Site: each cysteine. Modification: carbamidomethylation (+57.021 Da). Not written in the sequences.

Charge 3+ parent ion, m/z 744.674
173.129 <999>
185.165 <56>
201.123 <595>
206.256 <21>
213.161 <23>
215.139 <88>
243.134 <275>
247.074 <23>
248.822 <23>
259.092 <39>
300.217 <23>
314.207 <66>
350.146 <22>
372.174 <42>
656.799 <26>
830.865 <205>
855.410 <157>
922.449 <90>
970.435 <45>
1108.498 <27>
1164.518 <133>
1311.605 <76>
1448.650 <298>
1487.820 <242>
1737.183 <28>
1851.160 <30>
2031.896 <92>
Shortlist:
1. TVIEEPN[Deamidated]HFGHDAFNSFNR: 85%
Modified residues: deamidation on N7
Molecular formula: C99H138N28O32
Calculated monoisotopic mass: 2231.0032 Da
Explained intensity: 84%
Cleavages seen: 7 of 18
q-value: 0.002
Protein match: Large ribosomal subunit protein uL15 (rpl15p, A0A060HG71)
Position in protein: 47-65
Protein's organism: Nitrososphaera viennensis
Neutral mass: 2231.000 Da
Residues whose order the peaks leave open: T1-V2, P6-F9, G10-H11, F14-R19
Explained peaks:
  855.410 y7
  970.435 y8
  1164.518 y10
  830.865 y14++
  2031.896 y17
  201.123 b2
  314.207 b3
  1448.650 b13
  1108.498 b10-NH3
  173.129 a2
  185.165 internal-VI-CO
  213.161 internal-VI
  215.139 internal-IE-CO
  243.134 internal-IE
  259.092 internal-EE
  350.146 internal-PN[Deamidated]H
  372.174 internal-IEE

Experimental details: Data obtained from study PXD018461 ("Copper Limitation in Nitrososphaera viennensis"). The sample originates from Nitrososphaera viennensis EN76. Conditions of this sample: strain: EN76; material: cells; treatment: copper limitation (TETA chelator); time: 13 days; extract: TRIzol protein extract. The protease used was trypsin. Spectrometer: Q Exactive Plus. Multiply charged fragments may be listed at their singly charged m/z, since the data were charge-deconvoluted.